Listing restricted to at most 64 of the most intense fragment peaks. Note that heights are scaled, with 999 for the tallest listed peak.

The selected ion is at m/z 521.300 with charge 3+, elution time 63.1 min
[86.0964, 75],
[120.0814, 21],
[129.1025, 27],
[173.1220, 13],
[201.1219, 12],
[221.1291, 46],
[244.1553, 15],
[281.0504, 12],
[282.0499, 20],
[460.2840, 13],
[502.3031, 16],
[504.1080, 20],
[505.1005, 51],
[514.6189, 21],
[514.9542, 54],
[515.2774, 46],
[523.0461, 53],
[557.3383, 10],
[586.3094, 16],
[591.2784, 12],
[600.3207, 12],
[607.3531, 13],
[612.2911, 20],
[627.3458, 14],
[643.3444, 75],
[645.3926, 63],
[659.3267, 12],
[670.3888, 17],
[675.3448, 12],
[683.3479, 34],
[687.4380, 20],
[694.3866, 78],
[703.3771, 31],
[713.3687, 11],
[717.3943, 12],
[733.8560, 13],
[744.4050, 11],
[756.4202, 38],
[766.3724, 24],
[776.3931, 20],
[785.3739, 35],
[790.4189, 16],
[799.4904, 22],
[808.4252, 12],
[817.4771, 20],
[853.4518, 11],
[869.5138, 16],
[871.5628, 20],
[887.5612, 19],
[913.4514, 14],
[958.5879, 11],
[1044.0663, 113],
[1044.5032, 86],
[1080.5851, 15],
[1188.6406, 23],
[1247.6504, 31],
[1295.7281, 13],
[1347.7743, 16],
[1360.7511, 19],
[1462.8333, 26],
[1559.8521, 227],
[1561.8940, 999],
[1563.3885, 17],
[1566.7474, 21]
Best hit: VDKNFATVDKILAK
P(correct): 0.90
Modifications: none
Molecular formula: C71H120N18O21
Calculated mass: 1560.8875 Da
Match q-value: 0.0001
Precursor neutral mass: 1560.878 Da
Stretches of unproven order: K3-F5, D9-K14
Explained peaks: 86.0964 Imm-L/I, 120.0814 Imm-F, 129.1025 y1-18, 201.1219 y2-17, 586.3094 b5-18, 675.3448 b6, 687.4380 y6, 776.3931 b7, 887.5612 y8, 958.5879 y9, 1347.7743 y12, 1462.8333 y13, 1561.8940 precursor

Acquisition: The sample analysed here came from Pseudomonas fluorescens. Pseudomonas fluorescens isolates from an apple packhouse that inhibit Listeria on solid media were profiled by whole-cell lysate proteomics to compare secretion system proteins, especially the type VI secretion system, among strains. Four strains were analysed. Sample details: material: cells; medium: BHI broth; time: 24 h growth; extract: whole-cell lysate, tryptic digest. The proteins had been digested by trypsin. Analysis was carried out on TripleTOF 6600.